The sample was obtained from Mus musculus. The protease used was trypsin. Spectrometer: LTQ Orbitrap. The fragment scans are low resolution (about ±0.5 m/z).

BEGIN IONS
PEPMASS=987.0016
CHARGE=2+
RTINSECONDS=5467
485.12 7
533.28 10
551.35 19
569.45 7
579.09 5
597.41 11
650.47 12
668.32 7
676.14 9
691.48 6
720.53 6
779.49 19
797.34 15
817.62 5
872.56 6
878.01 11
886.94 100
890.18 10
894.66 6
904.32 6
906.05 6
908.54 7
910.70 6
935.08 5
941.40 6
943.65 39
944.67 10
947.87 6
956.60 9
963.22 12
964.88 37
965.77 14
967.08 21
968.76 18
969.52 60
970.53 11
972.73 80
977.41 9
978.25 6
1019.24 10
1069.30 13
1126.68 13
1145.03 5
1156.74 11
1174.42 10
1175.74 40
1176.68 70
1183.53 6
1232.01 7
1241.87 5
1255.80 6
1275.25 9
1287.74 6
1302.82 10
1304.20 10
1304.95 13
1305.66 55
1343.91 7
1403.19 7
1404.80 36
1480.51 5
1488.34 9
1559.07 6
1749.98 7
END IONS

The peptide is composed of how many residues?
The peptide has 18 residues.

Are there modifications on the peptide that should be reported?
Yes, the peptide is modified: a heavy SILAC label on K18.

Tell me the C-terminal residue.
It is lysine (K).

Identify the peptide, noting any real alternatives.
SLPASLVEPDFVMTDFAK(+6)
Confidence: 0.99
Not ruled out: none close

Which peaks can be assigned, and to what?
y7 at 817.62, y8 +F at 964.88, y10 +PD at 1176.68, y11 +E at 1305.66, y12 +V at 1404.80, y16^2 at 886.94, y17^2 +L at 943.65, b7 at 668.32, b8 +E at 797.34, b9 +P at 894.66, b11 +DF at 1156.74, b12 +V at 1255.80, b16 at 1749.98, y11-18 at 1287.74, y16-18^2 at 878.01, b6-18 at 551.35, b7-18 at 650.47, b8-18 at 779.49, y8 isotope at 965.77

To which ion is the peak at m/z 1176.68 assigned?
At m/z 1176.68 the ion is y10, which denotes the last 10 residues (PDFVMTDFAK), charge 1+.

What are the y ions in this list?
y7, y8, y10, y11, y12, y16 and y17.

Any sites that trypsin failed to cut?
No missed cleavages.